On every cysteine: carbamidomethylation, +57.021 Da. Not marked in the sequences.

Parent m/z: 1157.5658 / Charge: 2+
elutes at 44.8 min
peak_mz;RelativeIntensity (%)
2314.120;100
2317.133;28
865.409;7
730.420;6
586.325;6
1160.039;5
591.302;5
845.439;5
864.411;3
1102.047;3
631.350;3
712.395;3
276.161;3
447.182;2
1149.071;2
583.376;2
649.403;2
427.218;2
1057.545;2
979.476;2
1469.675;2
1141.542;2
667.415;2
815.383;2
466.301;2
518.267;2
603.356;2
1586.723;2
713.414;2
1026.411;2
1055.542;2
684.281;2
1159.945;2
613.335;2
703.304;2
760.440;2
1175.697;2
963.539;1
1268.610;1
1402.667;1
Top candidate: M(+15.99)GSLLLVDSGGQYLDGTTDVTR
P(correct): 0.90
Elemental formula: C97H160N26O37S
Calculated monoisotopic mass: 2313.1158 Da
Bond coverage: 9 of 21
Taxon: Caulobacter vibrioides
Explained peaks:
ion	m/z
y2+	276.16
b5+	518.27
y5+	591.30
a6+	603.36
b6-H2O+	613.34
b6+	631.35
b7-H2O+	712.40
b7+	730.42
b8+	845.44
y8+	864.41
y20++	1055.54
parent-NH3++	1149.07
y11+	1268.61
y14+	1469.68
parent+	2314.12

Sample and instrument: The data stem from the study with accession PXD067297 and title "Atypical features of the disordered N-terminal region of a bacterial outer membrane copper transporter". Sample: Caulobacter vibrioides NA1000. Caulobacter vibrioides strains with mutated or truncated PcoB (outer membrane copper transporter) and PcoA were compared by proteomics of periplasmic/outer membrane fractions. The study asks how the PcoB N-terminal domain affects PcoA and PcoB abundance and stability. Experimental condition: strain: NA1000; medium: PYE. Protease: trypsin. The experiment used timsTOF Pro as its mass spectrometer.